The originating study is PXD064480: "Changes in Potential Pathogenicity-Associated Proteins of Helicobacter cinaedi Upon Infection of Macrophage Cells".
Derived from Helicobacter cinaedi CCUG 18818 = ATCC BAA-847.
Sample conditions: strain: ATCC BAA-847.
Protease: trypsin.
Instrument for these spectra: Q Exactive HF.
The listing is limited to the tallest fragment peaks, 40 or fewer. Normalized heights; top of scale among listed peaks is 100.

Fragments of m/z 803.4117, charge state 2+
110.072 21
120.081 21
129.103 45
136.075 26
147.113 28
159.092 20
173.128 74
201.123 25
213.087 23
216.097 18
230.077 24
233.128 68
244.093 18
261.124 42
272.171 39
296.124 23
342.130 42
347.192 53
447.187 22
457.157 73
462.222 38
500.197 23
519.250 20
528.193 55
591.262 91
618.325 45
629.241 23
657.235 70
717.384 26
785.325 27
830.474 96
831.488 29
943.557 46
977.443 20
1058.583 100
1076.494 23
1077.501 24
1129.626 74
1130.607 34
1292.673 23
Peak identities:
519.25 y4+
618.33 y5+
717.38 y6+
830.47 y7+
943.56 y8+
1058.58 y9+
1129.63 y10+
1292.67 y11+
296.12 b3-H2O+
447.19 internal PYAN[Deamidated]
136.08 immonium Y
Peptide call: ESPYAN[Deamidated]ILVVQESR
Match probability: 99%
Modified residues: deamidation on N6
Molecular formula: C70H112N18O25
Calculated monoisotopic mass: 1604.8046 Da
Precursor error: +2.6 ppm
Protein match: Lipoprotein (yaeC, A0AAI8QHT6)
Residues: 226-239